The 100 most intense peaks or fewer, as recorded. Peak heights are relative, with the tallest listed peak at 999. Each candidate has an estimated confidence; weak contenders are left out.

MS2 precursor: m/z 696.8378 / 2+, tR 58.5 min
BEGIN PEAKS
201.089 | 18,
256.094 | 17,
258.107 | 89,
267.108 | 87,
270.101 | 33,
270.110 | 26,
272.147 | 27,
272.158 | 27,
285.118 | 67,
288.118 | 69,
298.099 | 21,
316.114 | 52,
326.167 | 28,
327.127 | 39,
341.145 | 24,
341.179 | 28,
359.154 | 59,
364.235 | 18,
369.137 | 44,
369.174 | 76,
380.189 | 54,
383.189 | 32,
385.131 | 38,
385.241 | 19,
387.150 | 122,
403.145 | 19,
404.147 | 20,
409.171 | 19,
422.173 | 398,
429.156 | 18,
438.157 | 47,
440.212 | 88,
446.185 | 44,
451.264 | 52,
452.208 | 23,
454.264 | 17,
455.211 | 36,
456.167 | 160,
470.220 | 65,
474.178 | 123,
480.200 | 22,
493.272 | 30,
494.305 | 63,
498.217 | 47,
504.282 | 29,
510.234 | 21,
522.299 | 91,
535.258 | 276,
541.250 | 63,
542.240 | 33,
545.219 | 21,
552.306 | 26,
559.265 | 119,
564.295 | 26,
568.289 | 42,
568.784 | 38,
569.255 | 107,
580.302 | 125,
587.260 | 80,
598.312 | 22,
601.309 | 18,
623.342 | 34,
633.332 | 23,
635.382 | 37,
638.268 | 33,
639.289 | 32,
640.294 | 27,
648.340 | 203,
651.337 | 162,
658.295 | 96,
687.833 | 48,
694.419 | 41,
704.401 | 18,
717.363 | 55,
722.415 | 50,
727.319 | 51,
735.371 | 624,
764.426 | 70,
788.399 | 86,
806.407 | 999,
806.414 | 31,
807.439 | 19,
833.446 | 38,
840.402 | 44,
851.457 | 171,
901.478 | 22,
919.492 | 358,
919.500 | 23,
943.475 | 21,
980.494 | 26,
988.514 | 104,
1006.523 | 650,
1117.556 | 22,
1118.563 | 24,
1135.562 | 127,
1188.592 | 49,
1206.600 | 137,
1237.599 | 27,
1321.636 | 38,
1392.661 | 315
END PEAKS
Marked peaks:
1006.523 → y9
735.371 → y6
422.173 → y3
1392.661 → p
535.258 → y4
648.340 → y5
456.167 → b5-H2O
1206.600 → y11
1135.562 → y10
474.178 → b5
387.150 → b4
559.265 → a6
569.255 → b6-H2O
988.514 → y9-H2O
658.295 → b7
258.107 → b3
267.108 → y2-H2O
788.399 → y7-H2O
587.260 → b6
288.118 → internal AES
285.118 → y2
359.154 → a4
717.363 → y6-H2O
380.189 → internal LHE
451.264 → internal SLLH
316.114 → internal DAE
727.319 → b8-H2O
1188.592 → y11-H2O
687.833 → p-H2O²⁺
446.185 → a5
840.402 → b9-H2O
369.137 → b4-H2O
568.289 → y10²⁺
1321.636 → y12
806.414 → y7
493.272 → internal LLHE
272.158 → internal SLA
1237.599 → b12
1118.563 → y10-H2O 13C
919.500 → y8
1117.556 → y10-H2O
901.478 → y8-H2O
298.099 → internal DAE-H2O
385.241 → internal LASL
403.145 → internal DAES
Assignment: ADAESLASLLHEH
Confidence: 99%
Modifications: none
Bonds covered: 12 of 12
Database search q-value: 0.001
Organism: Bos taurus
Precursor neutral mass: 1391.661 Da
Cleavage: one end was not made by the enzyme
Order not fixed by the main ion series: none

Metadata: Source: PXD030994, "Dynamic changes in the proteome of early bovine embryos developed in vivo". The specimen is from Bos taurus. Embryo pools lysed, reduced, alkylated and Trypsin/LysC digested with PreOmics iST kit; one embryo-equivalent (~300 ng) on Aurora C18 nanoLC column, 120 min gradient, timsTOF Pro DDA-PASEF; spectral counting quantification. Conditions of this sample: strain: Holstein (donor dams); material: pooled embryos; setting: developed in vivo; time: 8-12 cell stage. The digesting enzyme was trypsin. Measurements were performed with timsTOF Pro as the instrument.